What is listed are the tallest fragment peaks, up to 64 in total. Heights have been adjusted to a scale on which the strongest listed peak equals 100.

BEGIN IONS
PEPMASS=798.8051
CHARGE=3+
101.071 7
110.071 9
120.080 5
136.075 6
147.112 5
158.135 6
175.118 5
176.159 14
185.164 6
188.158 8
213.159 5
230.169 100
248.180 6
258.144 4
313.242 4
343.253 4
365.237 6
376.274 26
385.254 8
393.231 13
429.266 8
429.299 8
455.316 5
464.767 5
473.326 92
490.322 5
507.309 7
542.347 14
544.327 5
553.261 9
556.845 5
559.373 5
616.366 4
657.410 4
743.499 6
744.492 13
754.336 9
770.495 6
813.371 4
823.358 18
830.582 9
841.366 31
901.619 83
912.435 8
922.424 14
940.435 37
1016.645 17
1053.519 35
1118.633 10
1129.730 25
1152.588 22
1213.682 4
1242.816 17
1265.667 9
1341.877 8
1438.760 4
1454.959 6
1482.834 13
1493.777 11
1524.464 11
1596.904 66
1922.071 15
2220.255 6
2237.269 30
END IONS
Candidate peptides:
1) [TMT6plex]-YC[Carbamidomethyl]SNSVLVIIDAK[TMT6plex]PK[TMT6plex], high
Mods: a TMT 6/10/11-plex tag on the N-terminus, carbamidomethylation on C2, a TMT 6/10/11-plex tag on K13 and a TMT 6/10/11-plex tag on K15 | Calculated monoisotopic mass: 2393.3961 Da | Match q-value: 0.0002 | Measured neutral mass: 2393.393 Da
Fragment assignments: imm. Y (136.075); internal VL-CO (185.164); internal VL (213.159); intact tag (230.169); a(1) (365.237); y(1) (376.274); b(1) (393.231); internal AK[TMT6plex] (429.299); y(2)-H2O (455.316); y(2) (473.326); internal DAK[TMT6plex] (544.327); b(2) (553.261); internal IDAK[TMT6plex] (657.410); b(4) (754.336); a(5) (813.371); b(5)-H2O (823.358); y(3) (830.582); b(5) (841.366); y(4) (901.619); a(6) (912.435); b(6)-H2O (922.424); b(6) (940.435); y(5) (1016.645); b(7) (1053.519); y(6) (1129.730); b(8) (1152.588); y(7) (1242.816); b(9) (1265.667); y(8) (1341.877); y(9) (1454.959); b(11) (1493.777); b(13) (1922.071)

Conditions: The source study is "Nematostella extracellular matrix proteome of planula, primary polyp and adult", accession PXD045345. The specimen is from Nematostella vectensis. Sample details: material: decellularized mesoglea (extracellular matrix). The sample was digested using trypsin. Acquisition was done on Q Exactive.